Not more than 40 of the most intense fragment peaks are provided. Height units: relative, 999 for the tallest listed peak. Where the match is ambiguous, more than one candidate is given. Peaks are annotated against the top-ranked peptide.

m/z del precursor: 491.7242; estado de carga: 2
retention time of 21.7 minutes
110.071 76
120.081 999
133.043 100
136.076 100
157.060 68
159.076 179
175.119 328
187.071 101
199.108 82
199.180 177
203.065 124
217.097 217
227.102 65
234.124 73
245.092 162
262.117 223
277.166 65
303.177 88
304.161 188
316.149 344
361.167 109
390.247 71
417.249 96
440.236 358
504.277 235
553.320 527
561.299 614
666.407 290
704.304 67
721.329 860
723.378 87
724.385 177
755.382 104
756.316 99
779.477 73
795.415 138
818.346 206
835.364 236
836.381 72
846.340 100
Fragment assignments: {"175.119": "y(1)", "304.161": "y(2)", "417.249": "y(3)", "504.277": "y(4)", "561.299": "y(5)", "721.329": "y(6)", "361.167": "y(6)++", "835.364": "y(7)", "262.117": "b(2)", "704.304": "y(6)-NH3", "818.346": "y(7)-NH3", "245.092": "b(2)-NH3", "234.124": "a(2)", "120.081": "F immonium", "133.043": "C(cam) immonium"}
Rank 1: FNC(+57.02)GSIER (very high)
Theoretical neutral mass: 981.4338 Da | Intensity explained: 54% | Bond coverage: 7 of 7 | Order not fixed by the main ion series: none

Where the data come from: Conditions of this sample: run type: standard. The method of fragmentation was HCD. Source: synthetic peptides.